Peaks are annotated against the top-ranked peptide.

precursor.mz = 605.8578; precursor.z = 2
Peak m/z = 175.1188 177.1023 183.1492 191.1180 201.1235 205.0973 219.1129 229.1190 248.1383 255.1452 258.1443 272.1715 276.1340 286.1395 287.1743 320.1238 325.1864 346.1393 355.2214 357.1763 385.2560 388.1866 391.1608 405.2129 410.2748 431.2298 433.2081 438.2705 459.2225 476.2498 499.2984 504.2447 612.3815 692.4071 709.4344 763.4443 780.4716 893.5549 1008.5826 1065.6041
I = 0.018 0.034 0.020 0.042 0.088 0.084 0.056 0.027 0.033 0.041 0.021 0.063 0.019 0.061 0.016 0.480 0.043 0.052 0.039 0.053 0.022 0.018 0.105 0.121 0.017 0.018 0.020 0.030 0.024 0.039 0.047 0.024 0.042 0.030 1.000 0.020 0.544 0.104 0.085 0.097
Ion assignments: y(2)-H2O (258.14)
Likeliest peptide: SPGASLLPVLTK[+27.9949] - 40% or something unlisted - 60%

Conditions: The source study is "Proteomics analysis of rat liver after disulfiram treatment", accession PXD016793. The sample material stems from Rattus norvegicus. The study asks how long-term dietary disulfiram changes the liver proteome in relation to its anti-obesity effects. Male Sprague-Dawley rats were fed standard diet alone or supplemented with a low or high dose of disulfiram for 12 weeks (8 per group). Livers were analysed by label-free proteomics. The sample: strain: Sprague-Dawley; material: liver; treatment: none (standard diet alone); dose: 0 mg/kg body weight; medium: standard diet; time: 12 weeks. Enzyme used for proteolysis: trypsin. The peptide ions were fragmented by HCD; the mass spectrometer was Q Exactive.